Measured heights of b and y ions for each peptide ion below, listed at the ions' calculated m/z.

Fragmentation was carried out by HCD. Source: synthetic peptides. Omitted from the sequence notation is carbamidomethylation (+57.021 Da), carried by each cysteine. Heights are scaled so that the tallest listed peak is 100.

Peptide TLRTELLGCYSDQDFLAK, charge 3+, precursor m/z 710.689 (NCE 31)
147.113 [16] y1
215.139 [2] b2
218.150 [31] y2
331.234 [19] y3
357.711 [5] b6²⁺
371.240 [5] b3
414.253 [7] b7²⁺
442.764 [3] b8²⁺
478.302 [19] y4
522.779 [5] b9²⁺
543.759 [5] y9²⁺
593.329 [15] y5
601.330 [32] b5
714.414 [85] b6
721.388 [21] y6
827.499 [61] b7
836.415 [40] y7
884.520 [59] b8
923.447 [100] y8
1044.551 [43] b9
1086.510 [45] y9
1207.614 [5] b10
1246.541 [2] y10
1303.562 [12] y11

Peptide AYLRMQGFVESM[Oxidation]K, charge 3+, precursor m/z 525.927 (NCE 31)
147.113 [7] y1
235.108 [19] b2
252.650 [1] b4²⁺
294.148 [6] y2
305.149 [5] y5²⁺
381.180 [20] y3
410.710 [3] b7²⁺
504.293 [5] b4
510.223 [29] y4
609.291 [27] y5
614.794 [17] y10²⁺
635.333 [5] b5
671.336 [100] y11²⁺
752.868 [24] y12²⁺
756.360 [4] y6
763.392 [6] b6
813.381 [11] y7
820.413 [26] b7
967.482 [16] b8

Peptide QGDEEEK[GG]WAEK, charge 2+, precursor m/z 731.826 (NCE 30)
147.113 [60] y1
186.087 [11] b2
276.155 [51] y2
301.114 [11] b3
347.193 [85] y3
430.157 [5] b4
517.251 [4] y7²⁺
533.272 [100] y4
559.199 [3] b5
581.772 [5] y8²⁺
639.286 [7] y9²⁺
667.797 [9] y10²⁺
688.242 [6] b6
775.410 [64] y5
904.452 [72] y6
930.380 [4] b7
1033.495 [46] y7
1116.459 [3] b8
1162.537 [17] y8
1187.496 [3] b9
1277.564 [19] y9
1316.539 [5] b10
1334.586 [13] y10

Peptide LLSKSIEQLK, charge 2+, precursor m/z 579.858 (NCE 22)
147.113 [20] y1
227.175 [31] b2
260.197 [8] y2
314.207 [12] b3
388.255 [17] y3
442.302 [10] b4
466.774 [100] y8²⁺
517.298 [5] y4
523.316 [37] y9²⁺
630.382 [12] y5
717.414 [46] y6
771.461 [11] b7
845.509 [11] y7
899.520 [8] b8
932.541 [62] y8
1012.604 [14] b9

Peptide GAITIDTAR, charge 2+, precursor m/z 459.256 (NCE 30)
129.066 [4] b2
175.119 [6] y1
242.150 [8] b3
343.198 [8] b4
347.204 [17] y3
462.231 [34] y4
575.315 [46] y5
676.362 [100] y6
789.446 [11] y7

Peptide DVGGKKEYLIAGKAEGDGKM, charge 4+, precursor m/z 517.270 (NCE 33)
150.058 [30] y1
215.103 [42] b2
272.124 [4] b3
278.153 [9] y2
329.146 [2] b4
335.175 [27] y3
357.693 [1] b7²⁺
359.518 [3] y11³⁺
418.203 [5] y8²⁺
439.224 [3] b8²⁺
446.713 [26] y9²⁺
450.202 [5] y4
457.241 [6] b5
477.605 [2] b14³⁺
482.232 [77] y10²⁺
495.766 [4] b9²⁺
507.223 [21] y5
520.619 [2] b15³⁺
537.280 [2] y15³⁺
538.774 [51] y11²⁺
552.308 [4] b10²⁺
577.969 [2] b17³⁺
579.978 [3] y16³⁺
585.336 [3] b6
595.316 [11] y12²⁺
598.985 [6] y17³⁺
617.993 [100] y18³⁺
636.266 [12] y6
639.674 [4] b19³⁺
651.015 [2] y19³⁺
676.848 [4] y13²⁺
680.385 [3] b13²⁺
707.303 [21] y7
714.378 [5] b7
715.904 [1] b14²⁺
741.369 [3] y14²⁺
805.416 [5] y15²⁺
808.936 [1] b16²⁺
835.398 [3] y8
866.449 [2] b17²⁺
877.441 [4] b8
892.419 [13] y9
963.456 [14] y10
990.525 [7] b9
1076.541 [2] y11
1103.609 [1] b10

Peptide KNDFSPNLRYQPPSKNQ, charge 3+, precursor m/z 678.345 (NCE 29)
147.076 [83] y1
195.111 [4] y3²⁺
243.145 [17] b2
261.119 [43] y2
358.172 [17] b3
389.214 [17] y3
505.241 [9] b4
573.299 [13] y5
618.312 [13] b10²⁺
670.352 [100] y6
682.341 [65] b11²⁺
721.381 [35] y12²⁺
730.868 [17] b12²⁺
764.897 [35] y13²⁺
779.394 [13] b13²⁺
822.910 [39] b14²⁺
838.431 [35] y14²⁺
886.958 [43] b15²⁺
895.945 [43] y15²⁺
943.979 [22] b16²⁺
952.966 [61] y16²⁺

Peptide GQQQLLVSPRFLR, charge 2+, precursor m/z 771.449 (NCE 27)
175.119 [100] y1
186.087 [20] b2
288.203 [6] y2
314.146 [24] b3
435.271 [26] y3
442.204 [18] b4
494.309 [6] y8²⁺
550.851 [10] y9²⁺
555.289 [29] b5
614.880 [15] y10²⁺
668.373 [27] b6
678.909 [45] y11²⁺
688.425 [27] y5
767.441 [28] b7
775.457 [41] y6
854.473 [9] b8
874.526 [27] y7
987.610 [22] y8
1100.694 [16] y9
1107.627 [9] b10
1228.752 [6] y10
1367.779 [57] b12

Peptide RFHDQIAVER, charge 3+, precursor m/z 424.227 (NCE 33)
175.119 [40] y1
221.121 [23] b3²⁺
278.635 [49] b4²⁺
304.177 [13] b2
342.664 [53] b5²⁺
399.206 [5] b6²⁺
403.230 [27] y3
434.725 [3] b7²⁺
441.236 [21] b3
474.267 [100] y4
484.259 [4] b8²⁺
556.263 [49] b4
587.351 [30] y5
684.321 [28] b5
715.410 [8] y6
830.437 [4] y7

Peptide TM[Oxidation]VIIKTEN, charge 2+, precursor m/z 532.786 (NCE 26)
133.061 [14] y1
249.090 [96] b2
262.103 [2] y2
348.159 [45] b3
363.151 [5] y3
408.745 [1] y7²⁺
461.243 [19] b4
466.760 [6] b8²⁺
482.263 [11] y8²⁺
491.246 [32] y4
574.327 [6] b5
604.330 [49] y5
702.422 [2] b6
717.414 [64] y6
803.470 [3] b7
816.483 [100] y7
932.512 [8] b8
963.518 [2] y8

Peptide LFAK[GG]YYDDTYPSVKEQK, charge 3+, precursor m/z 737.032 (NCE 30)
147.113 [10] y1
261.160 [25] b2
275.171 [5] y2
332.197 [4] b3
404.214 [7] y3
408.235 [40] y7²⁺
489.766 [6] y8²⁺
532.309 [12] y4
574.335 [7] b4
631.377 [8] y5
655.317 [5] y11²⁺
718.409 [16] y6
815.462 [100] y7
818.380 [11] y13²⁺
939.449 [9] y14²⁺
974.968 [13] y15²⁺
978.525 [8] y8
1079.573 [6] y9
1130.515 [3] b8
1194.600 [4] y10
1231.563 [9] b9
1635.754 [4] y13

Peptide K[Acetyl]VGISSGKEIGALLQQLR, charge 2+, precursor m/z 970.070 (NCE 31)
175.119 [11] y1
270.181 [51] b2
288.203 [7] y2
327.203 [67] b3
416.262 [10] y3
440.287 [20] b4
544.320 [22] y4
657.404 [20] y5
750.431 [31] y14²⁺
770.488 [7] y6
806.973 [10] y15²⁺
835.483 [81] y16²⁺
841.525 [9] y7
885.018 [22] y17²⁺
898.547 [98] y8
928.510 [22] b9
1011.631 [60] y9
1041.594 [25] b10
1140.674 [70] y10
1268.769 [23] y11
1325.790 [45] y12
1412.822 [53] y13
1499.854 [100] y14
1612.938 [9] y15
1669.960 [36] y16

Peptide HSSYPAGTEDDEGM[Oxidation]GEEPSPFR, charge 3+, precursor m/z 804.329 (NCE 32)
175.119 [16] y1
210.124 [1] y3²⁺
225.098 [17] b2
253.640 [1] y4²⁺
286.627 [2] b5²⁺
302.166 [10] y5²⁺
312.130 [7] b3
322.187 [3] y2
350.656 [2] b7²⁺
401.180 [2] b8²⁺
419.240 [29] y3
475.194 [31] b4
506.272 [9] y4
572.246 [4] b5
603.325 [100] y5
643.283 [19] b6
673.760 [2] b13²⁺
700.305 [7] b7
732.367 [35] y6
801.353 [7] b8
861.410 [9] y7
918.432 [49] y8
930.395 [6] b9
968.897 [2] y18²⁺
1045.422 [7] b10
1065.467 [4] y9
1122.488 [13] y10
1160.449 [13] b11
1251.531 [3] y11
1289.492 [8] b12
1346.513 [8] b13
1366.558 [1] y12
1481.585 [2] y13
1493.549 [2] b14

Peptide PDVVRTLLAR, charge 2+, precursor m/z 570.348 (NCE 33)
175.119 [22] y1
213.087 [11] b2
246.156 [2] y2
312.155 [8] b3
359.240 [1] y3
391.232 [2] b7²⁺
411.224 [1] b4
414.774 [2] y7²⁺
464.309 [100] y8²⁺
472.324 [2] y4
521.822 [4] y9²⁺
567.325 [3] b5
573.372 [7] y5
781.457 [3] b7
894.541 [5] b8
965.578 [10] b9